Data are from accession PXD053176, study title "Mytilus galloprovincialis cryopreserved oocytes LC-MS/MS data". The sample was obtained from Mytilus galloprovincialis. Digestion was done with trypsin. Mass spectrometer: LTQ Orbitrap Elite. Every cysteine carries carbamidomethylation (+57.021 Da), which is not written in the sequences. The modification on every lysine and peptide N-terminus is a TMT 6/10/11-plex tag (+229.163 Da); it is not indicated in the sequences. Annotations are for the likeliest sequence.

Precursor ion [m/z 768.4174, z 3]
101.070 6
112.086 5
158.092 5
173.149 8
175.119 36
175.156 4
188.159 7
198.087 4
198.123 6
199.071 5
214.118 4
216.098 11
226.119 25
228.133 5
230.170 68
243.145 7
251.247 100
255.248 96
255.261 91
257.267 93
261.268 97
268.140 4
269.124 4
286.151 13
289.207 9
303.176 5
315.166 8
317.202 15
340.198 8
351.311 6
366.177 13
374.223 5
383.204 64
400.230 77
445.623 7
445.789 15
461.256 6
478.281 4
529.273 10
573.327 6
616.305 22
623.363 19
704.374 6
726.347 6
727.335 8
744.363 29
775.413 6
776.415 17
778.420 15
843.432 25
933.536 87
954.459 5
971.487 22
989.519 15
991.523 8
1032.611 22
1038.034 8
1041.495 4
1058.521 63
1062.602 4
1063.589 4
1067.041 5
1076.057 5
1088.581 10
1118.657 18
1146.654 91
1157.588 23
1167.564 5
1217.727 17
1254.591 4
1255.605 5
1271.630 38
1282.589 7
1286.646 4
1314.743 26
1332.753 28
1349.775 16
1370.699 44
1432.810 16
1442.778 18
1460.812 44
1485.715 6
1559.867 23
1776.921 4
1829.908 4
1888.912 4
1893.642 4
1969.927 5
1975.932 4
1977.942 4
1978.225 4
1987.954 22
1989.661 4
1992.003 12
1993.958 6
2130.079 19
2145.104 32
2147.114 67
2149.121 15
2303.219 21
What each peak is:
101.070,Imm-Q
112.086,Imm-R-NH3
158.092,y1-NH3
175.119,y1
198.087,internal SQ-H2O
198.123,internal PQ-CO
214.118,internal VN
216.098,internal SQ
226.119,internal PQ
228.133,internal QV
230.170,tag ion
286.151,y2-NH3
289.207,a1
303.176,y2
315.166,internal VSQ
317.202,b1
374.223,b2
383.204,y3-NH3
400.230,y3
461.256,b3
529.273,y4
616.305,y5
623.363,b8 2+
726.347,y6-H2O
727.335,y6-NH3
744.363,y6
843.432,y7
933.536,b5
954.459,y8-NH3
971.487,y8
1032.611,b6
1041.495,y9-NH3
1058.521,y9
1118.657,a7
1146.654,b7
1157.588,y10
1271.630,y11
1314.743,b9-H2O
1332.753,b9
1370.699,y12
1432.810,a10
1460.812,b10
1485.715,y13
1559.867,b11
2303.219,p
Potential peptides:
1) SGSKDVNVSQVQSEPQR (confidence 0.99)
Mods: only the fixed ones; Formula: C90[13C]8H165N27[15N]2O34; Theoretical neutral mass: 2302.2283 Da; Precursor mass error: +0.9 ppm; Matched intensity: 53%; Protein match: Ubiquinol-cytochrome c reductase iron-sulfur subunit (MGAL_10B082079, A0A8B6CGQ6); Residues: 137-153; Taxon: Mytilus galloprovincialis; Precursor neutral mass: 2302.230 Da; Order not shown by the fragments: none